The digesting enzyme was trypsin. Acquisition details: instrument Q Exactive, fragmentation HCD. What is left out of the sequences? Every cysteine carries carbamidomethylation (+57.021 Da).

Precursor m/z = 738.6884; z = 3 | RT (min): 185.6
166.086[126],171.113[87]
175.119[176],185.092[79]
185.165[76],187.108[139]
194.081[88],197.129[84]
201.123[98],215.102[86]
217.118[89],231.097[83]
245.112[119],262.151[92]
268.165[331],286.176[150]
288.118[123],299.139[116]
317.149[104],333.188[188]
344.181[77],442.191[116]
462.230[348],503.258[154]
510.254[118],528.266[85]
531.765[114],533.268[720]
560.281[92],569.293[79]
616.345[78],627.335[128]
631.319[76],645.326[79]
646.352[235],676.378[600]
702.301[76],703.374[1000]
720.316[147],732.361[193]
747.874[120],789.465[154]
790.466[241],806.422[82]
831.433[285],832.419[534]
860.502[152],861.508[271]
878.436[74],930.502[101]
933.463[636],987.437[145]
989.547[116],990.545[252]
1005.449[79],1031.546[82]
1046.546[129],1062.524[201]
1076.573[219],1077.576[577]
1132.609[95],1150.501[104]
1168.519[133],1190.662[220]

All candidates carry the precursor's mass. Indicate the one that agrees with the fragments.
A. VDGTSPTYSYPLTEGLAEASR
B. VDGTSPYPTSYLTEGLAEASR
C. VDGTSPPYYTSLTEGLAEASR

B, which is VDGTSPYPTSYLTEGLAEASR. b and y ions matched: 12 for A, 15 for B and 12 for C.

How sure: 0.99
Ions assigned:
  171.11 int GL
  175.12 y1
  185.09 int SP
  187.11 a2
  215.10 b2
  231.10 int TE
  262.15 y2
  288.12 int TEG
  333.19 y3
  344.18 int LTE
  442.19 b5-18
  462.23 y4
  533.27 y5
  646.35 y6
  703.37 y7
  720.32 b7
  747.87 y14^2
  832.42 y8
  933.46 y9
  987.44 b10-18
  1005.45 b10
  1046.55 y10
  1150.50 b11-18
  1168.52 b11
Likely also present: VSVLSEALPYIQR [z=2] - b3 286.18, y5 676.38, y6 789.47, y7 860.50, y8 989.55, y9 1076.57